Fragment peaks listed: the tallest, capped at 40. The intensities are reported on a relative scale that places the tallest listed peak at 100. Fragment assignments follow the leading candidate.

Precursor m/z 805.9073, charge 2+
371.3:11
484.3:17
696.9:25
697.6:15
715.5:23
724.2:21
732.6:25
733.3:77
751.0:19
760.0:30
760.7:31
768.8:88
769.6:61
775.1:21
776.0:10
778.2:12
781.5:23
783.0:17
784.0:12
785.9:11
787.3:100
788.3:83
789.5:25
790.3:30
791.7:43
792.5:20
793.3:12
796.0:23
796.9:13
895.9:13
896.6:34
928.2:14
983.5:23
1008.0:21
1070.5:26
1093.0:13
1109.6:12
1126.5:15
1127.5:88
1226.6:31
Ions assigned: 896.6 [y9], 983.5 [y10], 1070.5 [y11], 1127.5 [y12], 1226.6 [y13], 484.3 [b5], 715.5 [b8], 1109.6 [y12-H2O]
Proposed peptide: IGDVVGSSGANQQTSGK(+6)
Probability correct: 0.90
Elemental formula: C58[13C]6H109N21O27
Calculated mass: 1609.8003 Da
Error: -0.2 ppm
Backbone bonds with an ion: 5 of 16
Protein match: Phospholipase A-2-activating protein (Plaa, P27612)
Location: 377-393
Taxon: Mus musculus
Order not shown by the fragments: I1-V4, G9-K17

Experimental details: Species: Mus musculus. Recorded for this sample: strain: TtT/GF; material: cultured cells; silac mix: vehicle (light) and TGFβ (heavy); fraction: fraction 12. Enzyme used for proteolysis: trypsin. Acquired on LTQ Orbitrap. MS2 resolution: low (0.5 m/z tolerance).